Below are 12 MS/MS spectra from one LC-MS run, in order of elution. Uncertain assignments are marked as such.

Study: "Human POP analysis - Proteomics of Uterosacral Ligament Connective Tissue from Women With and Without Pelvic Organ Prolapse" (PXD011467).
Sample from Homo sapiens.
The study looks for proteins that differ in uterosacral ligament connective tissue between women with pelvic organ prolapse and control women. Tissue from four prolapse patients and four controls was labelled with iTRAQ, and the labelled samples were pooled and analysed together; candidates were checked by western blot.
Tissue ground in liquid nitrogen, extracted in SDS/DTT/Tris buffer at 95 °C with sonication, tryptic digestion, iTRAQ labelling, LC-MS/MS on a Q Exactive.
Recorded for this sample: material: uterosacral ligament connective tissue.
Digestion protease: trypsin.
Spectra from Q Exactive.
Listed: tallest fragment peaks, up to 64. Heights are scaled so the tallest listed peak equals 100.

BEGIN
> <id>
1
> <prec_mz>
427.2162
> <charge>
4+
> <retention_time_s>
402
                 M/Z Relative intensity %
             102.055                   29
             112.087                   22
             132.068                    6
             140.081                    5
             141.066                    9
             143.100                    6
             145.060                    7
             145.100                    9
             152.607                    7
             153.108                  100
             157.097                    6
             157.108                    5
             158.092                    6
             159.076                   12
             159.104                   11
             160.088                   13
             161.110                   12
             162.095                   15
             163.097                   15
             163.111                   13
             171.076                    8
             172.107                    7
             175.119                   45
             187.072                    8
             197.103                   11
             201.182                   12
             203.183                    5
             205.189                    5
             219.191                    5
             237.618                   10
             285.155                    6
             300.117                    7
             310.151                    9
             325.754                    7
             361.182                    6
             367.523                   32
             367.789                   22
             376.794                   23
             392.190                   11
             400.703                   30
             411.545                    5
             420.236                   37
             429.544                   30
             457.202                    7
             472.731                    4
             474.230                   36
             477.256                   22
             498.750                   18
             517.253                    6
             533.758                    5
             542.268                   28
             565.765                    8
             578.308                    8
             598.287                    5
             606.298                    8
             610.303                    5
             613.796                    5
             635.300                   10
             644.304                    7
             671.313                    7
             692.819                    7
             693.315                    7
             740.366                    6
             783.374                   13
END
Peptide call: (itraq8)-DGESGRP(ox)GRP(ox)GER
Match probability: 65%
Other contenders: something unlisted, probability 35%
Fragment assignments: y1+ = 175.119 | b1+ = 420.236 | y4+ = 474.230 | y10+++ = 367.523 | y7++ = 400.703 | y12+++ = 429.544 | immonium E = 102.055 | y10-NH3++ = 542.268 | b2+ = 477.256 | immonium R-NH3 = 112.087 | y9-NH3++ = 498.750 | y7-NH3+ = 783.374 | int GE-CO = 159.076 | y7-NH3++ = 392.190 | y12-NH3++ = 635.300 | y4++ = 237.618 | int GE = 187.072 | a3+ = 578.308 | int P(ox)G = 171.076 | b3+ = 606.298 | y4-NH3+ = 457.202 | int SG = 145.060 | int P(ox)GE = 300.117 | y1-NH3+ = 158.092 | y3+ = 361.182 | y1-H2O+ = 157.108 | b9+++ = 411.545

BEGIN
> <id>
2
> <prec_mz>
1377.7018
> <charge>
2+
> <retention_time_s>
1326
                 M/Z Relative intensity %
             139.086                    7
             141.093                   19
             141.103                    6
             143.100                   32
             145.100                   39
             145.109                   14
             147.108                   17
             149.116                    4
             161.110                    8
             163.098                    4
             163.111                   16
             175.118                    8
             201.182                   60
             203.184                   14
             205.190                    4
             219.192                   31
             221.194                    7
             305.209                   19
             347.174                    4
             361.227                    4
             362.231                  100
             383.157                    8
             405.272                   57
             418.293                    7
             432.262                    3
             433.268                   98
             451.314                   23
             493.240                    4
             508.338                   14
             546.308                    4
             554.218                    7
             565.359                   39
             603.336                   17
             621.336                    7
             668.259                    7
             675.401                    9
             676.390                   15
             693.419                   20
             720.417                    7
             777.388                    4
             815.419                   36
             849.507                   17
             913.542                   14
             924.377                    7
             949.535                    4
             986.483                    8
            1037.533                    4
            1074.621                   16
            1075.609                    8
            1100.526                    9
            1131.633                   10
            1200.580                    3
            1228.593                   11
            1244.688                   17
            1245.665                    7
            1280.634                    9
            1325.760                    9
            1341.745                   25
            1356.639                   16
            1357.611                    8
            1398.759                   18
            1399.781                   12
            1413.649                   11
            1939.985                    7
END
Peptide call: (itraq8)-GAP(ox)GPDGNNGAQGPP(ox)GPQGVQGGK(itraq8)
Match probability: 75%
Other contenders: something unlisted, probability 25%
Fragment assignments: b1+ = 362.231 | b2+ = 433.268 | a2+ = 405.272 | y3+ = 565.359 | b6+ = 815.419 | y11+ = 1341.745 | y1+ = 451.314 | y4+ = 693.419 | y12+ = 1398.759 | y10+ = 1244.688 | b4+ = 603.336 | y6+ = 849.507 | b12+ = 1356.639 | y8+ = 1074.621 | y4-NH3+ = 676.390 | y2+ = 508.338 | b11+ = 1228.593 | b13+ = 1413.649 | y9+ = 1131.633 | b9+ = 1100.526 | int P(ox)GPD = 383.157 | b8+ = 986.483 | int P(ox)GPDGN = 554.218 | y18+ = 1939.985 | int PP(ox)GPQ = 493.240 | a11+ = 1200.580

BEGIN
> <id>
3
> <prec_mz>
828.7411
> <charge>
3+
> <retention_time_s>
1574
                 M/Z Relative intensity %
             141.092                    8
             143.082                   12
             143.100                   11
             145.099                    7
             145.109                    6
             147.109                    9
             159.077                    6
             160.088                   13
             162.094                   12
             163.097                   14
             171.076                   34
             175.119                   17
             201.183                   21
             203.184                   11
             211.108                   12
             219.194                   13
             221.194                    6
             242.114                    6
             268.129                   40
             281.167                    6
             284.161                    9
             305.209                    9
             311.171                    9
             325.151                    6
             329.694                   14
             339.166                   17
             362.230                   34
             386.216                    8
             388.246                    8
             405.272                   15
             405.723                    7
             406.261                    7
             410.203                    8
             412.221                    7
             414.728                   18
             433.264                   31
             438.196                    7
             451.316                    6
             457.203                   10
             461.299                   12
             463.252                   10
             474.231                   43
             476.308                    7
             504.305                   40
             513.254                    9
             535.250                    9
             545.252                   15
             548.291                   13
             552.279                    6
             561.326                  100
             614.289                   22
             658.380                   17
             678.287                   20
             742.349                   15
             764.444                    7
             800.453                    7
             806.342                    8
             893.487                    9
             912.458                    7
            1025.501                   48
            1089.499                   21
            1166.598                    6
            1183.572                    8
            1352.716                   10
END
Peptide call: (itraq8)-GAAGPP(ox)GPP(ox)GAAGTP(ox)GLQGM(ox)P(ox)GER
Match probability: 40%
Other contenders: something unlisted, probability 60%
Fragment assignments: b4+ = 561.326 | y10-CH4SO+ = 1025.501 | y4+ = 474.231 | b3+ = 504.305 | int GPP(ox) = 268.129 | b1+ = 362.230 | b2+ = 433.264 | y6-CH4SO+ = 614.289 | y10+ = 1089.499 | y6+ = 678.287 | y1+ = 175.119 | b5+ = 658.380 | int AGPP(ox) = 339.166 | a2+ = 405.272 | y10++ = 545.252 | y7-CH4SO+ = 742.349 | y4-NH3+ = 457.203 | int PP(ox)GPP(ox)G = 535.250 | int P(ox)GL = 284.161 | y10-CH4SO++ = 513.254 | intact tag = 305.209 | y12-CH4SO+ = 1183.572 | y7+ = 806.342 | int PP(ox)GAA = 410.203 | a3+ = 476.308 | int P(ox)GPP(ox)G = 438.196 | b11+ = 1166.598 | int P(ox)GA = 242.114 | int GPP(ox)G = 325.151

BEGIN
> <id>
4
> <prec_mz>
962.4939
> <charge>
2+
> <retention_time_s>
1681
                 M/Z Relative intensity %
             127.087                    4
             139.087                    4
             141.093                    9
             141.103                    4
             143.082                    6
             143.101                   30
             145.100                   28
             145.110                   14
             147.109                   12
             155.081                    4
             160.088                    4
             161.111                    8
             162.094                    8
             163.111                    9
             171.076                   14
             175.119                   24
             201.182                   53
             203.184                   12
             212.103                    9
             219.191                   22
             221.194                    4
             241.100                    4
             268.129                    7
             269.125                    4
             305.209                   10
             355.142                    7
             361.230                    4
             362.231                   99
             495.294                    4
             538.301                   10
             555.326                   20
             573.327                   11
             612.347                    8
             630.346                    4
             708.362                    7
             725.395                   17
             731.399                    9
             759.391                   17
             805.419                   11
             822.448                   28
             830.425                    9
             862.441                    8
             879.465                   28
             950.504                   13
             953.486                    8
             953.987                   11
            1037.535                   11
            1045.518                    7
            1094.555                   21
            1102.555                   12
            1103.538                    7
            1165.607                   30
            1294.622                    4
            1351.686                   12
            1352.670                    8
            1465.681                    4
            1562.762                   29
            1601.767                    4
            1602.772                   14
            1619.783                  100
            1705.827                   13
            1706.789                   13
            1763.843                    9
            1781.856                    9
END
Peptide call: (itraq8)-GPNGEAGSAGPP(ox)GPP(ox)GLR
Match probability: 70%
Other contenders: something unlisted, probability 30%
Fragment assignments: b16-NH3+ = 1619.783 | b1+ = 362.231 | y13+ = 1165.607 | y17+ = 1562.762 | y8+ = 822.448 | y9+ = 879.465 | y1+ = 175.119 | y12+ = 1094.555 | y5+ = 555.326 | b5+ = 759.391 | y7+ = 725.395 | int P(ox)G = 171.076 | y10+ = 950.504 | b10+ = 1102.555 | b3+ = 573.327 | y11+ = 1037.535 | y8-NH3+ = 805.419 | p-NH3++ = 953.987 | y5-NH3+ = 538.301 | int PN = 212.103 | a5+ = 731.399 | b6+ = 830.425 | y6+ = 612.347 | p-H2O++ = 953.486 | y9-NH3+ = 862.441 | b9+ = 1045.518 | y7-NH3+ = 708.362 | int GPP(ox) = 268.129 | int P(ox)G-CO = 143.082 | int GP-CO = 127.087 | int GP = 155.081 | b4+ = 630.346 | y16+ = 1465.681 | y14+ = 1294.622 | int PNG = 269.125

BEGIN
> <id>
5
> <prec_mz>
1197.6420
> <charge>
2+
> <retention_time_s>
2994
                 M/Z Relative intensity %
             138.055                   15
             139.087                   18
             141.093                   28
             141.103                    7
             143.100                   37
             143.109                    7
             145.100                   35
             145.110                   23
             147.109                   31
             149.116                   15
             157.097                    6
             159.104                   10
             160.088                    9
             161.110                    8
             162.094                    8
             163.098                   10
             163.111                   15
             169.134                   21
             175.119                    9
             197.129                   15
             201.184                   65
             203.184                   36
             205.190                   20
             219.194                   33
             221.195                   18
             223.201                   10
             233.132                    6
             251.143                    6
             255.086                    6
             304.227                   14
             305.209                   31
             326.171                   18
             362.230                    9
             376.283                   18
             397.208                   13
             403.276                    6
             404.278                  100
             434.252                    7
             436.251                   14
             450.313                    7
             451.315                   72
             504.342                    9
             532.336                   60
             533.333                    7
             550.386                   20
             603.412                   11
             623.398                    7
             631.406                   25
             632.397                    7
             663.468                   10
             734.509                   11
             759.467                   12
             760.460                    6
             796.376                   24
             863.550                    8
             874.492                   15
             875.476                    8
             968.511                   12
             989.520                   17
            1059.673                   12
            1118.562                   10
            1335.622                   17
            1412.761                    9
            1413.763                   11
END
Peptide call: (itraq8)-VQVQDN(deam)EGC(cam)PVEALVK(itraq8)
Match probability: 90%
Other contenders: (itraq8)-VQVQ(deam)DNEGC(cam)PVEALVK(itraq8), probability 5%
Localization is not certain.
Precursor error: -1.1 ppm
Species: Homo sapiens
Residues whose order the peaks leave open: G8-C9, P10-V11
Fragment assignments for the leading candidate: b1+ = 404.278 | y1+ = 451.315 | b2+ = 532.336 | b3+ = 631.406 | y2+ = 550.386 | int PVE = 326.171 | a1+ = 376.283 | b9+ = 1335.622 | b6+ = 989.520 | b5+ = 874.492 | int PVEA = 397.208 | y7+ = 1059.673 | b4+ = 759.467 | y4+ = 734.509 | a3+ = 603.412 | y3+ = 663.468 | b7+ = 1118.562 | a2+ = 504.342 | y5+ = 863.550

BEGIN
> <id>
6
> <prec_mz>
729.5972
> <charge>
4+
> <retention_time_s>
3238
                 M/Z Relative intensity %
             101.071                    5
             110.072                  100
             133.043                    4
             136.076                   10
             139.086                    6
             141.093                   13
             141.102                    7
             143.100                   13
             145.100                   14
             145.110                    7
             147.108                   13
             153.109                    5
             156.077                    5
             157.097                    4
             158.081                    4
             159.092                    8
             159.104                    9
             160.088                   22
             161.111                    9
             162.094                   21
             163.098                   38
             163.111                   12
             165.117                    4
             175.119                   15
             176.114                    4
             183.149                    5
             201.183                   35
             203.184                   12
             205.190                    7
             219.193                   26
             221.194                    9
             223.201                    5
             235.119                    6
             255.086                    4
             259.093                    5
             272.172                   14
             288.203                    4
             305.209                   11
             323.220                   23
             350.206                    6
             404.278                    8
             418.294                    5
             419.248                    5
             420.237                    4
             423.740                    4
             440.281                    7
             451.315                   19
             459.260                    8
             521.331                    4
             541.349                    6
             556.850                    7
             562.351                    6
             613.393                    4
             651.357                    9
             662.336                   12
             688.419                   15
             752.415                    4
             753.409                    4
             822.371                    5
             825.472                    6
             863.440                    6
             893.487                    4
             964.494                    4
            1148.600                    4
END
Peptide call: (itraq8)-NGADC(cam)PC(cam)HQLDNLSHHFLIM(ox)GR with an M+3 precursor
Match probability: 35%
Other contenders: something unlisted, probability 65%
Fragment assignments: immonium H = 110.072 | y1+ = 175.119 | b4+ = 662.336 | y7-CH4SO+ = 825.472 | b5+ = 822.371 | immonium Q = 101.071 | b1+ = 419.248 | y6+ = 752.415 | immonium C(cam) = 133.043

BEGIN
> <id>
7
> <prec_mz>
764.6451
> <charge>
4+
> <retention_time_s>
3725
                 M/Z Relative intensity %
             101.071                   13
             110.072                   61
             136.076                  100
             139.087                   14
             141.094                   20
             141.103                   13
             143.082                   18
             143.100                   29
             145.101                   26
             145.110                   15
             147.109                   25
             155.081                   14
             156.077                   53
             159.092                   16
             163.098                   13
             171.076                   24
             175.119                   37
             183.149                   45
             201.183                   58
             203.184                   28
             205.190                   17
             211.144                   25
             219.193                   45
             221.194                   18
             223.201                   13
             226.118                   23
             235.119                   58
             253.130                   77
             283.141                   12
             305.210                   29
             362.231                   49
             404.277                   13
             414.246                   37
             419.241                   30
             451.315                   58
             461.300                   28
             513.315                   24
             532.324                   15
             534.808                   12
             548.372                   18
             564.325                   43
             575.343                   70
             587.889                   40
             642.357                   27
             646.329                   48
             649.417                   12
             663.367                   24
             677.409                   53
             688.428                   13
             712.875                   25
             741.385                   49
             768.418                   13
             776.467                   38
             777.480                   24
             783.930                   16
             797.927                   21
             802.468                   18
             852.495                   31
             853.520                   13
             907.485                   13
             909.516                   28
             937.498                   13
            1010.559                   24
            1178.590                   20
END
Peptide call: (itraq8)-GPP(ox)GRP(ox)GLP(ox)GADGLP(ox)GP(ox)P(ox)GTMLMLPFR
Match probability: 35%
Other contenders: something unlisted, probability 65%
Fragment assignments: b13++ = 741.385 | b1+ = 362.231 | y11++ = 646.329 | y1+ = 175.119 | y3+ = 419.241 | intact tag = 305.210 | b12++ = 712.875 | y5+ = 663.367 | b14++ = 797.927 | y4+ = 532.324 | y7+ = 907.485 | b8++ = 534.808

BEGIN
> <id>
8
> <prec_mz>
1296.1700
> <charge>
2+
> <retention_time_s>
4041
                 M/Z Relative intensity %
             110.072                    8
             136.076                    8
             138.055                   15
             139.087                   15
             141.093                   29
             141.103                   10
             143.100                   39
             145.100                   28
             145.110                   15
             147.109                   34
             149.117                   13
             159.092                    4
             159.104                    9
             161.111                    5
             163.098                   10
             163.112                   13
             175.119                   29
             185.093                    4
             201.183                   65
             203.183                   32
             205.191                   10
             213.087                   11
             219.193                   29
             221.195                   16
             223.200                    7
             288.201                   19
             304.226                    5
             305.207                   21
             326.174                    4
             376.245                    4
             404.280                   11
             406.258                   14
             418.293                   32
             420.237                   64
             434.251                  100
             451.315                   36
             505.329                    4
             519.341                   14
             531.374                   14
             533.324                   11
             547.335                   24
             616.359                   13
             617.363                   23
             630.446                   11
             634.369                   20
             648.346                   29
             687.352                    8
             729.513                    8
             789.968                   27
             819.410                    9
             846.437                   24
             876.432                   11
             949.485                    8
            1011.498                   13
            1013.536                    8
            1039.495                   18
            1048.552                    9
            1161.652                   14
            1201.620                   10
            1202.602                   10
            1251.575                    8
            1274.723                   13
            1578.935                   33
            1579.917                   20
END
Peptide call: (itraq8)-EISPDTTLLDLQN(deam)NDISELR
Match probability: 50%
Other contenders: (itraq8)-EISPDTTLLDLQNN(deam)DISELR, probability 20%; (itraq8)-EISPDTTLLDLQ(deam)NNDISELR, probability 15%; (itraq8)-EISPDTTLLDLQNNDISELR with an M+1 precursor, probability 5%
Species: Homo sapiens
Fragment assignments for the leading candidate: b1+ = 434.251 | y1+ = 175.119 | b2+ = 547.335 | b5+ = 846.437 | y5+ = 617.363 | b3+ = 634.369 | y2+ = 288.201 | b8+ = 1161.652 | a1+ = 406.258 | a2+ = 519.341 | b9+ = 1274.723 | b3-H2O+ = 616.359 | y10+ = 1202.602 | b7+ = 1048.552

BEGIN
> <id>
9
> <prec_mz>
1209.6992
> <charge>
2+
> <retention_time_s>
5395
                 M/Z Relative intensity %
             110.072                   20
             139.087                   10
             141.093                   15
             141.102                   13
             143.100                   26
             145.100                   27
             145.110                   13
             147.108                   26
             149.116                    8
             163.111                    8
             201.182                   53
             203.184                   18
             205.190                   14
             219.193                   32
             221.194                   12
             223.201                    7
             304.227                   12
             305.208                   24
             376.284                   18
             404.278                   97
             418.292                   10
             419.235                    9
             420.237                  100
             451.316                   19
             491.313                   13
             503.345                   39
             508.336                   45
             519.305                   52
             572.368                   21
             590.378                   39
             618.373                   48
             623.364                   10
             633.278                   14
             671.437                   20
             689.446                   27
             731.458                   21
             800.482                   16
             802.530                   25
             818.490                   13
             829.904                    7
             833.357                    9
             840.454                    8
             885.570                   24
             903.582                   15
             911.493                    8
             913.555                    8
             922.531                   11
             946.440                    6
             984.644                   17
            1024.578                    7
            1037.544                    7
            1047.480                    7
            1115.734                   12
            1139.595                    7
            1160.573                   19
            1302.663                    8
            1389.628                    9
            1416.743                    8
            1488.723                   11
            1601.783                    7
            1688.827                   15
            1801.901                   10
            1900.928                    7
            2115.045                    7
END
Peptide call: (itraq8)-VVSVLTVVHQDW(ox)LNGK(itraq8)
Match probability: 50%
Other contenders: (itraq8)-VVSVLTVVH(ox)QDWLNGK(itraq8), probability 25%; something unlisted, probability 25%
Localization is not certain.
Fragment assignments for the leading candidate: b1+ = 404.278 | y2+ = 508.336 | b3+ = 590.378 | b2+ = 503.345 | b4+ = 689.446 | b5+ = 802.530 | intact tag = 305.208 | b6-H2O+ = 885.570 | b3-H2O+ = 572.368 | immonium H = 110.072 | b4-H2O+ = 671.437 | y1+ = 451.316 | a1+ = 376.284 | b6+ = 903.582 | y2-NH3+ = 491.313 | y9+ = 1416.743

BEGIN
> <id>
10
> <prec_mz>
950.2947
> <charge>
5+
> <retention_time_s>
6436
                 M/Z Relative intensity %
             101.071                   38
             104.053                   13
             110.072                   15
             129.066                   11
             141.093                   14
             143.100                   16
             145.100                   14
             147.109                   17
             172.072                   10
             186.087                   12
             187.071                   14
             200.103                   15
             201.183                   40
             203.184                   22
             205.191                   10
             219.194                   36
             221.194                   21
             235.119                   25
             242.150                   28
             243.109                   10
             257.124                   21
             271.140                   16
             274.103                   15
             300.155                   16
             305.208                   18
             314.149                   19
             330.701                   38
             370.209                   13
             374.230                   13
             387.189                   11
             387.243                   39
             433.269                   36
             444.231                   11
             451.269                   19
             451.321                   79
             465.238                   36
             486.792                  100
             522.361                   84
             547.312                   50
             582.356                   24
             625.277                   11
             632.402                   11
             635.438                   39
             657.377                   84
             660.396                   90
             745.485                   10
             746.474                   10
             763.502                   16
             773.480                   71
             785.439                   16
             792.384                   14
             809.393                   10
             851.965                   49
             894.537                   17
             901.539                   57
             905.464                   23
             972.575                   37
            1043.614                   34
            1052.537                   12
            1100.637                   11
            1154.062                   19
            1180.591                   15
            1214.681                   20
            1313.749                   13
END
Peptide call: (itraq8)-QNLLQAAGNVGQASGELLQQIGESDTDPHFQDALMQLAK(itraq8) with an M+3 precursor
Match probability: 85%
Other contenders: something unlisted, probability 15%
Species: Homo sapiens
Residues whose order the peaks leave open: G11-I21, G22-D27, P28-L34, L37-A38
Fragment assignments: b3+ = 660.396 | y1+ = 451.321 | b4+ = 773.480 | b5+ = 901.539 | b2+ = 547.312 | y12++ = 851.965 | y3+ = 635.438 | immonium Q = 101.071 | b6+ = 972.575 | b1+ = 433.269 | b7+ = 1043.614 | int LQ = 242.150 | int PH = 235.119 | int QQ = 257.124 | b9+ = 1214.681 | y18++ = 1154.062 | y5+ = 894.537 | y4+ = 763.502 | int QAA = 271.140 | int GEL = 300.155 | int SGE = 274.103 | immonium H = 110.072 | int QA = 200.103 | int GE = 187.071 | int LQQ = 370.209 | b10+ = 1313.749 | immonium M = 104.053 | int GQ = 186.087 | b8+ = 1100.637 | int AG = 129.066 | int SGEL = 387.189 | a3+ = 632.402 | y4-H2O+ = 745.485 | int AGN = 243.109 | y4-NH3+ = 746.474 | int GN = 172.072

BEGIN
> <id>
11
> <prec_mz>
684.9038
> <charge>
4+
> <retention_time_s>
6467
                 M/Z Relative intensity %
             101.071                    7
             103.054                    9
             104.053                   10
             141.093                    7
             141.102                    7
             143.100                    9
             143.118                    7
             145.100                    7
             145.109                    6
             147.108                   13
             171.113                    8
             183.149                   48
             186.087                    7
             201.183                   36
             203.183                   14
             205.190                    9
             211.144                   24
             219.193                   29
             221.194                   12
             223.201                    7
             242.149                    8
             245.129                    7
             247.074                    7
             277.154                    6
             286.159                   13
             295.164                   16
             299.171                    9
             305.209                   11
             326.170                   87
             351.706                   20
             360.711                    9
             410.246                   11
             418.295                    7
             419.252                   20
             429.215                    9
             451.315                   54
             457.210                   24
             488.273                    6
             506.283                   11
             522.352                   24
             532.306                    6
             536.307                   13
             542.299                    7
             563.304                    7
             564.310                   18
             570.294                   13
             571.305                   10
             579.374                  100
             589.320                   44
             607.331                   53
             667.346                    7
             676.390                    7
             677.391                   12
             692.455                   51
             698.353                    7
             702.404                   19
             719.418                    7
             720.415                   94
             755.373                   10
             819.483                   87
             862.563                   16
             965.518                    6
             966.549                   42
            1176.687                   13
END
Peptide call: (itraq8)-NSTIVFPLPIDMLQGIIGAK(itraq8) with an M+1 precursor
Match probability: 98%
Species: Homo sapiens
Residues whose order the peaks leave open: P7-L8, P9-Q14, G15-I16
Fragment assignments: y3+ = 579.374 | b4+ = 720.415 | int PID = 326.170 | b5+ = 819.483 | y1+ = 451.315 | b3+ = 607.331 | y4+ = 692.455 | int PL-CO = 183.149 | b3-H2O+ = 589.320 | b6+ = 966.549 | int PL = 211.144 | int PIDM = 457.210 | y2+ = 522.352 | b1+ = 419.252 | b4-H2O+ = 702.404 | y6+ = 862.563 | int PIDML = 570.294 | b8+ = 1176.687 | int PLPID = 536.307 | intact tag = 305.209 | b2+ = 506.283 | immonium M = 104.053 | int LQG = 299.171 | int LQ = 242.149 | int GI = 171.113 | int PLPIDM = 667.346 | int GI-CO = 143.118 | int PIDMLQ = 698.353 | int DM = 247.074 | int QG = 186.087 | immonium Q = 101.071 | int FP = 245.129 | b2-H2O+ = 488.273

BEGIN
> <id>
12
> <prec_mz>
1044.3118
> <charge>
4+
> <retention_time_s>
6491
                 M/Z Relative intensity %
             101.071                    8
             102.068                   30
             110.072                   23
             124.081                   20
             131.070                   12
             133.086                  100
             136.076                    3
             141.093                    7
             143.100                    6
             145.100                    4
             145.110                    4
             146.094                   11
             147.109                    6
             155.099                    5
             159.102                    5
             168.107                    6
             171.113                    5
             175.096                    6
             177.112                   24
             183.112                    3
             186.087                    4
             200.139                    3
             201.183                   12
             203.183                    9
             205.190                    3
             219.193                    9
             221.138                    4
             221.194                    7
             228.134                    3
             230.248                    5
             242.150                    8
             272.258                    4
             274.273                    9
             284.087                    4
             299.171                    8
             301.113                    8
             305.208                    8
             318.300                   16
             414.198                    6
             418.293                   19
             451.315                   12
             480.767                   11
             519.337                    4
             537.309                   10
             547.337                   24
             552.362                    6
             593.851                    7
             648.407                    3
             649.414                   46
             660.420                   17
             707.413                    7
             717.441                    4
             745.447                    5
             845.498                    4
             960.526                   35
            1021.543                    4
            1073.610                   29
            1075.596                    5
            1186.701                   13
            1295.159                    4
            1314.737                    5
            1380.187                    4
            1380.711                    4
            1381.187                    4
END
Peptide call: (itraq8)-LEIGQDLIQVAVAQYADTVRPEFYFNTHPTK(itraq8) with an M+2 precursor
Match probability: 85%
Other contenders: (itraq8)-LEIGQDLIQVAVAQYADTVRPEFYFN(deam)THPTK(itraq8) with an M+1 precursor, probability 5%
Either deamidation, or the instrument picked a heavier isotope.
Species: Homo sapiens
Residues whose order the peaks leave open: A11-V12, A13-H28
Fragment assignments for the leading candidate: y3+ = 649.414 | b6+ = 960.526 | b7+ = 1073.610 | b2+ = 547.337 | immonium H = 110.072 | b1+ = 418.293 | b3+ = 660.420 | b8+ = 1186.701 | y1+ = 451.315 | immonium Q = 101.071 | int AVA = 242.150 | int GQD = 301.113 | int IGQ = 299.171 | int IGQD = 414.198 | y2+ = 552.362 | b9+ = 1314.737 | b5+ = 845.498 | b4+ = 717.441 | y19++ = 1295.159 | a2+ = 519.337 | y21++ = 1380.187 | immonium Y = 136.076